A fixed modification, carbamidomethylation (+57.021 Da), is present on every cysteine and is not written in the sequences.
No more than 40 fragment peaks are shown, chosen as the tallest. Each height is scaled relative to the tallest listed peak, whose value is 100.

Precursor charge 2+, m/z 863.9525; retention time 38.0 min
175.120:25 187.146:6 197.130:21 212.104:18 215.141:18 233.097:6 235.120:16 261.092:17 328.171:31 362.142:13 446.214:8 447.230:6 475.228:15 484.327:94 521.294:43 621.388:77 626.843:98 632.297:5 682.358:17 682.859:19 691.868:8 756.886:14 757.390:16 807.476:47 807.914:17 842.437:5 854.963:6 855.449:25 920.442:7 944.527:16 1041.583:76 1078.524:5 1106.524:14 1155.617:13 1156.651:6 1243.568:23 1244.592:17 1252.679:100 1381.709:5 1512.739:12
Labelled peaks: y1 +R at 175.120; y4 +PVL at 484.327; y5 +H at 621.388; y6 +W at 807.476; y7 +H at 944.527; y8 +P at 1041.583; y8++ at 521.294; y9 +N at 1155.617; y10 +P at 1252.679; y10++ at 626.843; y12++ +ME at 756.886; b2 +IT at 215.141; b4 +ME at 475.228; b8 at 920.442; b9 +W at 1106.524; b10 +H at 1243.568; y11-H2O++ at 682.358; b2-H2O at 197.130; b3-H2O at 328.171; a2 at 187.146; a4 at 447.230; a9 at 1078.524; int PN at 212.104; int TM at 233.097; int PH at 235.120; int ME at 261.092; int TME at 362.142; int PNPH at 446.214; int PNPHW at 632.297; y11-H2O++ isotope at 682.859; y12++ isotope at 757.390
Sequences that fit:
1. ITMEPNPHWHPVLR	99%
Modifications: none; Chemical formula: C79H119N23O19S; Calculated monoisotopic mass: 1725.8773 Da; Precursor error: +7.6 ppm; Matched intensity: 90%; Bond coverage: 9 of 13; From protein: Alpha-ketoglutarate-dependent dioxygenase alkB homolog 3 (ALKBH3, Q96Q83)

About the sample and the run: The sample derives from Homo sapiens. Cleavage enzyme: trypsin. Fragmented using HCD.